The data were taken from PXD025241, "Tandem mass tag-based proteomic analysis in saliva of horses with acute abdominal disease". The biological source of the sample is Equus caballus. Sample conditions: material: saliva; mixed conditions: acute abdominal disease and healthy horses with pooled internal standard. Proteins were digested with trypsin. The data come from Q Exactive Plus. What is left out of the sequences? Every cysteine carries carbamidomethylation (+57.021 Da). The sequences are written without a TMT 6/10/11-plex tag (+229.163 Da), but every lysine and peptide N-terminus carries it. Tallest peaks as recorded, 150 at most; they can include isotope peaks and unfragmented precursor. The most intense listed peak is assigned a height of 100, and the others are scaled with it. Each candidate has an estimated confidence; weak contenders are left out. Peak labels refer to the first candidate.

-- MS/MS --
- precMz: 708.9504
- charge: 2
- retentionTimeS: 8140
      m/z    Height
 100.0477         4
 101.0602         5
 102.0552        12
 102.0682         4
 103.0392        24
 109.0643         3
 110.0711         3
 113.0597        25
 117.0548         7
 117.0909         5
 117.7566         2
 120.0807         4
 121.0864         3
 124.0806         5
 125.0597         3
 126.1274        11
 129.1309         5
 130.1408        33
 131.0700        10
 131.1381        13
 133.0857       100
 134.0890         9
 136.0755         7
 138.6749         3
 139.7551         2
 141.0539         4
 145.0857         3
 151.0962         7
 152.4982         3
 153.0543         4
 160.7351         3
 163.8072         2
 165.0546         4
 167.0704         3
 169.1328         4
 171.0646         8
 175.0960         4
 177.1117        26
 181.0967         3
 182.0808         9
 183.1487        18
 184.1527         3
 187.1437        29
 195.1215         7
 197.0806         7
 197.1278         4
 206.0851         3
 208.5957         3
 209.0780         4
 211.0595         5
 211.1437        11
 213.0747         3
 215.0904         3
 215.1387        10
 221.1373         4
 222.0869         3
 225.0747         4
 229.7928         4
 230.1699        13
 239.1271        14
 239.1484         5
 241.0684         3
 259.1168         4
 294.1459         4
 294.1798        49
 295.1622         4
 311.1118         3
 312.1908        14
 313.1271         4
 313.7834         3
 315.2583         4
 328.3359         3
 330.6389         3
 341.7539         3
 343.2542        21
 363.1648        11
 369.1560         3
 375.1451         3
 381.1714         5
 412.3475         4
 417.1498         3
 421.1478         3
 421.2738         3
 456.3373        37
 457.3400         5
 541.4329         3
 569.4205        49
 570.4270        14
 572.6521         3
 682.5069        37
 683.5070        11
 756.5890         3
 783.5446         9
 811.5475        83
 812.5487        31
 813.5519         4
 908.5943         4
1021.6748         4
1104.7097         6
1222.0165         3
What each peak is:
- y1, 182.0808
- y2, 295.1622
- b1, 343.2542
- b2, 456.3373
- b3, 569.4205
- b4, 682.5069
- b5, 811.5475
- b6, 908.5943
- b7, 1021.6748
- b8-H2O, 1104.7097
- a1, 315.2583
- a3, 541.4329
- internal PLT-H2O, 294.1798
- internal PLT, 312.1908
- E immonium, 102.0552
- Y immonium, 136.0755
- tag ion, 230.1699
- reporter, 126.1274
- reporter, 129.1309
- reporter, 130.1408
- reporter, 131.1381
- b2 M+1, 457.3400
- b3 M+1, 570.4270
- b4 M+1, 683.5070
- b5 M+1, 812.5487
- b5 M+2, 813.5519
Putative peptide: LLILEPLTLY (99%)
Mass error: +1.4 ppm | Matched intensity: 48% | Bonds covered: 9 of 9 | Observed mass: 1415.886 Da | Termini: one end was not made by the enzyme | Residues whose order the peaks leave open: none